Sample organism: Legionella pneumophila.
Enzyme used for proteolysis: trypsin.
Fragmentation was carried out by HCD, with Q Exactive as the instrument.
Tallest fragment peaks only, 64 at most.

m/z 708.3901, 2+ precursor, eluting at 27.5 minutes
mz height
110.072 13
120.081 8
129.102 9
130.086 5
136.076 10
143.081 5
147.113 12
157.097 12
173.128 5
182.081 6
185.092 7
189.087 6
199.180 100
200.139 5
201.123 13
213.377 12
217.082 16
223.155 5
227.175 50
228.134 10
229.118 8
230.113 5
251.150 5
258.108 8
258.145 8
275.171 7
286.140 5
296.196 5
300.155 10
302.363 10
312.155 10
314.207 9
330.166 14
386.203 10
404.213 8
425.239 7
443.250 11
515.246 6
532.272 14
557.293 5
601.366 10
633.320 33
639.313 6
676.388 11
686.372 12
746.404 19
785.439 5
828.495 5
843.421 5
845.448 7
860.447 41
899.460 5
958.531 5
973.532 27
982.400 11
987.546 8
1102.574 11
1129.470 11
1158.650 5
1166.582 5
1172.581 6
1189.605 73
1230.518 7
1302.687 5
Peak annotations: y1-H2O = 129.10; y1-NH3 = 130.09; y1 = 147.11; LS-CO internal = 173.13; SQ(+0.98)-CO internal = 189.09; a2 = 199.18; LN-CO internal = 200.14; LS internal = 201.12; SQ(+0.98) internal = 217.08; b2 = 227.18; LN internal = 228.13; TQ internal = 230.11; QE internal = 258.11; y2-NH3 = 258.15; y2 = 275.17; b3-H2O = 296.20; LSQ(+0.98)-H2O internal = 312.16; b3 = 314.21; LSQ(+0.98) internal = 330.17; y3-H2O = 386.20; y3 = 404.21; b4-H2O = 425.24; b4 = 443.25; y4-NH3 = 515.25; y4 = 532.27; y5 = 633.32; y6 = 746.40; y7-NH3 = 843.42; y7 = 860.45; y8 = 973.53; y9 = 1102.57; y10-NH3 = 1172.58; y10 = 1189.61; y11 = 1302.69
Suggested sequence: ILSQ(+0.98)LNLTQEQK
How sure: confident
Formula: C61H106N16O22 | Precursor error: -0.8 ppm | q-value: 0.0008 | Observed mass: 1414.766 Da | Stretches of unproven order: none